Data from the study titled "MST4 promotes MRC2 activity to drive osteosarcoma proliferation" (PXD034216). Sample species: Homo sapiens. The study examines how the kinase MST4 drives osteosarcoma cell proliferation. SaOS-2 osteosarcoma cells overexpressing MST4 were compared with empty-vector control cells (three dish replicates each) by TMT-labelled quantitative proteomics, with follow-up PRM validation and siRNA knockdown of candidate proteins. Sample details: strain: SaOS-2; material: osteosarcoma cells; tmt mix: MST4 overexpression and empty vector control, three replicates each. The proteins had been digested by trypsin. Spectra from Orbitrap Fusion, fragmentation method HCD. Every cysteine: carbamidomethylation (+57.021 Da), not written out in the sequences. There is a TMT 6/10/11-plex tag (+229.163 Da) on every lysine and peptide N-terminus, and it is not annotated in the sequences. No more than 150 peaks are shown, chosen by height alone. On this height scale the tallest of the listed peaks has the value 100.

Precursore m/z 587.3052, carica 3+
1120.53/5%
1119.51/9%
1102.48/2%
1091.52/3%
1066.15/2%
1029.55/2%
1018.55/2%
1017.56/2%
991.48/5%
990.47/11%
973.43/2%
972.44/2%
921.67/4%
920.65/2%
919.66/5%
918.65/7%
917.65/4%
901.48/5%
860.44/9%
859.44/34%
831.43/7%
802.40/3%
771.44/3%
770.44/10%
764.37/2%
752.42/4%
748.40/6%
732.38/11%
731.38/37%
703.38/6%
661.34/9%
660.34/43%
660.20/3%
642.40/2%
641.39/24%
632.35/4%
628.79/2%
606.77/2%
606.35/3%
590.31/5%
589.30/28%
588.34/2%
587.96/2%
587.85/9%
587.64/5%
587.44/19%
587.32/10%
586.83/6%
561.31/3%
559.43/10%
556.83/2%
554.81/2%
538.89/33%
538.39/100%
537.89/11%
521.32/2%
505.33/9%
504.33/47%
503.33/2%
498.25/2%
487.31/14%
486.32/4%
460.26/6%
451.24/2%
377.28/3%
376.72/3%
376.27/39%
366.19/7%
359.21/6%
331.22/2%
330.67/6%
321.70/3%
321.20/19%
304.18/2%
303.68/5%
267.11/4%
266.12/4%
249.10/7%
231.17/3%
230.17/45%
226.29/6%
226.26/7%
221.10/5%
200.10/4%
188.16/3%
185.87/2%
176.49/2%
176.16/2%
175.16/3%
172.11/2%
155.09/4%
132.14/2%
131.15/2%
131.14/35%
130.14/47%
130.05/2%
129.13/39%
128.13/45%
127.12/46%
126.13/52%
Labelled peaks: 376.27 = y1, 504.33 = y2, 641.39 = y3, 321.20 = y3(2+), 901.48 = y5, 451.24 = y5(2+), 359.21 = b1, 460.26 = b2, 589.30 = b3, 660.34 = b4, 731.38 = b5, 859.44 = b6, 990.47 = b7, 628.79 = b9(2+), 486.32 = y2-H2O, 487.31 = y2-NH3, 752.42 = y4-H2O, 376.72 = y4-H2O(2+), 331.22 = a1, 561.31 = a3, 632.35 = a4, 703.38 = a5, 172.11 = internal-AQ-CO, 200.10 = internal-AQ, 249.10 = internal-EH-H2O, 266.12 = internal-HQ, 267.11 = internal-EH, 230.17 = cleaved tag, 126.13 = reporter ion, 127.12 = reporter ion, 128.13 = reporter ion, 129.13 = reporter ion, 130.14 = reporter ion, 131.14 = reporter ion, 131.15 = reporter ion, 132.14 = reporter ion 13C, 231.17 = cleaved tag 13C, 321.70 = y3(2+) 13C, 377.28 = y1 13C, 505.33 = y2 13C, 590.31 = b3 13C, 642.40 = y3 13C, 661.34 = b4 13C, 732.38 = b5 13C, 860.44 = b6 13C, 991.48 = b7 13C
Best candidate: ETEAAQMEHQK (firm)
Elemental formula: C68[13C]8H124N18[15N]2O25S
Monoisotopic mass: 1758.8976 Da
Mass error: -2.2 ppm
Intensity explained: 67%
Organism: Homo sapiens
Precursor neutral mass: 1758.894 Da
Order not fixed by the main ion series: none